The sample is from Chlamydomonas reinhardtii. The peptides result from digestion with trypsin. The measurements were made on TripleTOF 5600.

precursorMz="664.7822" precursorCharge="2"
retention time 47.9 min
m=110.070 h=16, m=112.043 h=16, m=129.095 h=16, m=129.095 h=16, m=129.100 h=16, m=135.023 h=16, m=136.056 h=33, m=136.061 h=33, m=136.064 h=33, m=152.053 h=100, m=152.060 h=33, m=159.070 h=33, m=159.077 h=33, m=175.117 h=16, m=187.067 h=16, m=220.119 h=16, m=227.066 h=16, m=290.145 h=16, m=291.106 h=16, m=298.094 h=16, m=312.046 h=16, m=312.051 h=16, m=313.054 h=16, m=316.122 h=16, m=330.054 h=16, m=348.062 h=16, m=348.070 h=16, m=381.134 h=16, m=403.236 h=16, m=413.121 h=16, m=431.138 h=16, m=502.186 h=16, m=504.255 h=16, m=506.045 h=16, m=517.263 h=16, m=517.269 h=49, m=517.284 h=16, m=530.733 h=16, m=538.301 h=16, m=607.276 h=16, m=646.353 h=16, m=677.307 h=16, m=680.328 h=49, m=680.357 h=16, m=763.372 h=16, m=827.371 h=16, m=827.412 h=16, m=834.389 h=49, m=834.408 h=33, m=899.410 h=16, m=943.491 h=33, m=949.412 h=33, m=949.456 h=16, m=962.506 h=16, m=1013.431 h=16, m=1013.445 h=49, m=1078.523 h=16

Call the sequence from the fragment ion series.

Precursor: m/z 664.7822; charge: 2+; neutral mass: 1327.550 Da.

The y series is read from the C-terminus and starts from water plus a proton (19.018):
y1 175.117: +156.099 = R
y2 290.145: +115.028 = D
y3 403.236: +113.091 = L/I
y4 517.269: +114.033 = N
y5 680.328: +163.059 = Y
y6 827.371: +147.043 = M(+15.99)
y 1013.431: +186.060 = perhaps W, or A + D, or E + G (order unknown)
Between the last y ion and the whole peptide (MH+): 315.13 = perhaps E + W (order unknown)

b ladder as read from the N-terminus, with a proton (1.007) as the base:
b 431.138: +430.131 = an unread stretch
b 502.186: +71.048 = A

Given the precursor mass, the b ion at 431.138 and the y ion at 1013.431 break bonds that are 115.00 apart: D

What the steps support is (315.13 Da)DAM[Oxidation]YNLDR; they leave the rest open. Any L could be I.

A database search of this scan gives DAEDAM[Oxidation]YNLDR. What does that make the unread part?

DAE accounts for the 315.13 gap (calc. 315.107).
Whole peptide: calculated 1327.535 Da, measured 1327.550.

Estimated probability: 0.99
Assignments: 175.117 [y1], 290.145 [y2], 403.236 [y3], 517.269 [y4], 680.328 [y5], 827.371 [y6], 1013.431 [y8], 431.138 [b4], 502.186 [b5], 763.372 [y6-CH4SO], 834.408 [y7-CH4SO], 159.077 [a2]